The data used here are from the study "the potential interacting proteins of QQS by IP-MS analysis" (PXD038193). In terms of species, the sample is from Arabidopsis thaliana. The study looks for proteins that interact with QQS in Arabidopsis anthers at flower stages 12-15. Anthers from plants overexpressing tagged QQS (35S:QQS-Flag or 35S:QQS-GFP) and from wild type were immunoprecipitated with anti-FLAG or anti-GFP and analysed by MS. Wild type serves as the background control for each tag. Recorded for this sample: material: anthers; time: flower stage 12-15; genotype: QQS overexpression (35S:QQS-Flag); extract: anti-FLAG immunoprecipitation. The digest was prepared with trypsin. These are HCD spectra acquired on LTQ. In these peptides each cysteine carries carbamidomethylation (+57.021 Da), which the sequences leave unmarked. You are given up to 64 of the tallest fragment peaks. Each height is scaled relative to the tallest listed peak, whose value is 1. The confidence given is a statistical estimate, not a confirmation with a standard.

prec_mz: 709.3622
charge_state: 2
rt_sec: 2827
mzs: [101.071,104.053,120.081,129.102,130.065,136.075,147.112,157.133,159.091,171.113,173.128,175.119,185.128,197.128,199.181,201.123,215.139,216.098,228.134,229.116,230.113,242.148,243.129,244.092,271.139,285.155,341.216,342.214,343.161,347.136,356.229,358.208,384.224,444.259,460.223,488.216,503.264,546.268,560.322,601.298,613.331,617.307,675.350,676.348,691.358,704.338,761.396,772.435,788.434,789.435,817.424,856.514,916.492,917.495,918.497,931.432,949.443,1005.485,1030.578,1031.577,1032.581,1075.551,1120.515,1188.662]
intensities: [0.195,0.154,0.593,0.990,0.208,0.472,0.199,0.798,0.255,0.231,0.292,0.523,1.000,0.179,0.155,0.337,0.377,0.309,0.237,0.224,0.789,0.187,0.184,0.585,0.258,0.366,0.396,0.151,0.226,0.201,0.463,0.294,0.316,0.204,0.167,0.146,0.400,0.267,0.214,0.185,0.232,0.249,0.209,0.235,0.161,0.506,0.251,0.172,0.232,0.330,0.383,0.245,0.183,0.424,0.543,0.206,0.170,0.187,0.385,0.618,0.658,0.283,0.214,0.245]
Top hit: ALLDGMLSAGMKPN
Reliability: secure, 99%
Modifications: none
Molecular formula: C60H104N16O19S2
Calculated mass: 1416.7105 Da
Precursor error: -0.5 ppm
Share of listed intensity explained: 27%
Bond coverage: 9 of 13
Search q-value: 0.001
Residues the ladder does not order: A1-L2, G5-M6, G10-M11, P13-N14
Annotation:
ion	m/z
y2	230.11
y3	358.21
y5	546.27
y6	617.31
y7	704.34
y8	817.42
y10	1005.49
y11	1120.52
b2	185.13
b6	601.30
y9-NH3	931.43
a2	157.13
int SAG	216.10
int SAGM	347.14
imm M	104.05